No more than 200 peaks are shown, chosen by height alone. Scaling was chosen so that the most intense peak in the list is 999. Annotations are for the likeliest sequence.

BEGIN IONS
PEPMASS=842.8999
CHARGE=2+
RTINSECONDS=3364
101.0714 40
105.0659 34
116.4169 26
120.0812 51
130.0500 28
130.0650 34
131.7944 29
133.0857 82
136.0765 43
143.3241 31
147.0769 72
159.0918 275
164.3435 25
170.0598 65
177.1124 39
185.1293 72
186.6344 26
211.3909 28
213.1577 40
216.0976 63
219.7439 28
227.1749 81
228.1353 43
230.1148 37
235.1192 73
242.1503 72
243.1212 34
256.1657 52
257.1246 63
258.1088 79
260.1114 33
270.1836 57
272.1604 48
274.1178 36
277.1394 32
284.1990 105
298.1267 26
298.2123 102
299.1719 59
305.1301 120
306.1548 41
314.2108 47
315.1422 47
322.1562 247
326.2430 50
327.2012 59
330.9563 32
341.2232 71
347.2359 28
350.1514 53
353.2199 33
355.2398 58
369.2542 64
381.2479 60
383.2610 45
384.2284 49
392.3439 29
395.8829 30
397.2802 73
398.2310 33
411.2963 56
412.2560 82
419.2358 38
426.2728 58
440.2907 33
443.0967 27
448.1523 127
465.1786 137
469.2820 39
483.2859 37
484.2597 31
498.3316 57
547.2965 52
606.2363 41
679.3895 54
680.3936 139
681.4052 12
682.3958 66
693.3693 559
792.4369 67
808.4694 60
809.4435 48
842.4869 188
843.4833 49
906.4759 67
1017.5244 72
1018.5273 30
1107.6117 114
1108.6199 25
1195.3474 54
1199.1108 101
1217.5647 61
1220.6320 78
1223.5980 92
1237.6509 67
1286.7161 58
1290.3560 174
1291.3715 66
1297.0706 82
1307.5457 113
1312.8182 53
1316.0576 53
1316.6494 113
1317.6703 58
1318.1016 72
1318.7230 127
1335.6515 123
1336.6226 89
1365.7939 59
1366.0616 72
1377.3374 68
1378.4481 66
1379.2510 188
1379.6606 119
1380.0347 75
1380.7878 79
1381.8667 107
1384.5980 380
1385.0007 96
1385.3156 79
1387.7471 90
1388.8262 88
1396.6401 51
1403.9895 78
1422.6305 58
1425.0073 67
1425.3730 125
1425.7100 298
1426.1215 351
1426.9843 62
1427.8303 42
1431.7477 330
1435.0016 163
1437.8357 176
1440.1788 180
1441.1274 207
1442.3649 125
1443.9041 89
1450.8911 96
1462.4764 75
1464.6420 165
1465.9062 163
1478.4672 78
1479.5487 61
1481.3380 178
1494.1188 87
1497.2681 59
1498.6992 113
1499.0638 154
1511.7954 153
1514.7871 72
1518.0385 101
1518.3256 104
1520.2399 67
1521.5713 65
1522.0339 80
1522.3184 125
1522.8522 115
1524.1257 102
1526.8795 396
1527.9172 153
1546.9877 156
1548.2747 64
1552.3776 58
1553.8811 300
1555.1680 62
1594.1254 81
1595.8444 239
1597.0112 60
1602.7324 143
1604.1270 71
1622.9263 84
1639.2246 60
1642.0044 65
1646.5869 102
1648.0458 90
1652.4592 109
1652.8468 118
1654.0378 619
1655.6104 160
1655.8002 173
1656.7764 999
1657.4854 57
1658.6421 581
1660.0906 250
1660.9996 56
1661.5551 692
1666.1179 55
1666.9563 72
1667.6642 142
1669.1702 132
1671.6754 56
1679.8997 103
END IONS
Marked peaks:
mz,ion
147.08,y1 +Q
693.37,y6
792.44,y7 +V
906.48,y8 +N
1220.63,y10 +WQ
1335.65,y11 +D
1498.70,y12 +Y
350.15,b2 +WY
465.18,b3 +D
130.05,y1-NH3
257.12,y2-H2O
258.11,y2-NH3
1017.52,y9-NH3
322.16,a2
101.07,imm Q
136.08,imm Y
159.09,imm W
1018.53,y9-NH3+i
Likeliest peptide: WYDWQNVPHALQQ
Posterior probability: 90%
Calculated monoisotopic mass: 1683.7794 Da
Precursor mass error: +3.5 ppm
Matched intensity: 11%
Bond coverage: 7 of 12
Observed mass: 1683.785 Da

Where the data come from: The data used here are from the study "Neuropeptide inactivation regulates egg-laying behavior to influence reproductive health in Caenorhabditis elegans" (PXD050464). Source organism: Caenorhabditis elegans. Sample conditions: material: whole worms (adult hermaphrodites); time: day 2 adult; extract: acidified methanol, hexane delipidated, size-exclusion >700 Da, C18 desalted (endogenous peptides). Measurement was carried out with no protease digestion. The experiment used Q Exactive as its mass spectrometer.